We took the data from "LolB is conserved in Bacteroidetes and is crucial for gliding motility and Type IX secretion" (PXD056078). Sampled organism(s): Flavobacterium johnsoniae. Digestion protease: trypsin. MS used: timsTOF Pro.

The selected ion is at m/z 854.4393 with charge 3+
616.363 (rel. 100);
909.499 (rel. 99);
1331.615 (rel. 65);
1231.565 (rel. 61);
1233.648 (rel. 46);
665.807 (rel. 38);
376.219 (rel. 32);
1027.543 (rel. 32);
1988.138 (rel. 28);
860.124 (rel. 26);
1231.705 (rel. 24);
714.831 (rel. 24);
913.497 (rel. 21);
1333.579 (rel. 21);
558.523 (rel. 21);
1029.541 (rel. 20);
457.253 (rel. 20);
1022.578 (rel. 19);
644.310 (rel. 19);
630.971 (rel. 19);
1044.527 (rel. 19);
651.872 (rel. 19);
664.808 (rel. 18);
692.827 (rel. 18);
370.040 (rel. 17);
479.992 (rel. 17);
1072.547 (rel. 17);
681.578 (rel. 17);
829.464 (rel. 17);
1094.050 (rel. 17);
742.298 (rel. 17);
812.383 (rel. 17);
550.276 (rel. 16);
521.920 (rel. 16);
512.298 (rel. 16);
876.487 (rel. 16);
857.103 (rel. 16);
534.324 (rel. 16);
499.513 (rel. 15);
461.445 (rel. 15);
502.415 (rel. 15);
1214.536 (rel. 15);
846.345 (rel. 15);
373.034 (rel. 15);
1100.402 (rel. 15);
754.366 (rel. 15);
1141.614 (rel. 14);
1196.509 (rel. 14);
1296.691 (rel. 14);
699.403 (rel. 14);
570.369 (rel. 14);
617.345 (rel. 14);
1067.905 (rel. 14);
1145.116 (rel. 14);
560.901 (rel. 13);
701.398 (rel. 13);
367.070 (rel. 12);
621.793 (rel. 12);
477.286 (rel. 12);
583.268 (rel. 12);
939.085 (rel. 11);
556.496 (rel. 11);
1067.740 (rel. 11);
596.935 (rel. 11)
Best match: ANSLDENKTEEVPILFVEGVMVK
Probability correct: 0.60
Precursor neutral mass: 2560.296 Da
Matched peaks: 1231.71 (y11) | 616.36 (y11++) | 909.50 (y16++) | 1145.12 (y20++) | 1231.57 (b11) | 665.81 (b12++) | 1214.54 (b11-NH3) | 570.37 (internal PILFV) | 699.40 (internal PILFVE)